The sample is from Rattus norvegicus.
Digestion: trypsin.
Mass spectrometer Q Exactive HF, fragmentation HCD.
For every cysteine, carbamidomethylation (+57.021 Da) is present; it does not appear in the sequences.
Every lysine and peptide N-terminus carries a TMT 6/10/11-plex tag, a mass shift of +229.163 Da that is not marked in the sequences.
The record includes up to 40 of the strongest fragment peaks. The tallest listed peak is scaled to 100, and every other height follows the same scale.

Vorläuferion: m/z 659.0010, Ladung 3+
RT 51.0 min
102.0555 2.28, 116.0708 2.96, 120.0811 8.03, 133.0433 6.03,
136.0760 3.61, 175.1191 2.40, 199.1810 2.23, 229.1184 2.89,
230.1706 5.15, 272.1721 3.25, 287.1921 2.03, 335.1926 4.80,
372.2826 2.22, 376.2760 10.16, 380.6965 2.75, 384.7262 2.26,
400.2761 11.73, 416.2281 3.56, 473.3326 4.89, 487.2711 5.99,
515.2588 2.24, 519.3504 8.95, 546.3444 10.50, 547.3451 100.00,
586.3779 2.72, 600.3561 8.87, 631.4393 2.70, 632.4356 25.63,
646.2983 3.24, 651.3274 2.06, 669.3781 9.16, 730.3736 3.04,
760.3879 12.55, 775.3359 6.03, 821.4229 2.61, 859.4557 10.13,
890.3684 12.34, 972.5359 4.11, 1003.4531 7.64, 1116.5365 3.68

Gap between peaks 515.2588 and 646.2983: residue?
The residue mass of methionine (M) is 131.0405, which matches the gap of 131.0395.

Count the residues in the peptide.
The peptide is 15 residues long.

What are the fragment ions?
  102.06 E immonium
  116.07 y1
  133.04 C(cam) immonium
  230.17 cleaved tag
  272.17 y2
  487.27 b3
  515.26 y4
  600.36 b4
  646.30 y5
  760.39 b5
  775.34 y6
  859.46 b6
  890.37 y7
  972.54 b7
  1003.45 y8
  1116.54 y9

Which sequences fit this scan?
DAALCVLIDEMNERP, probability 0.99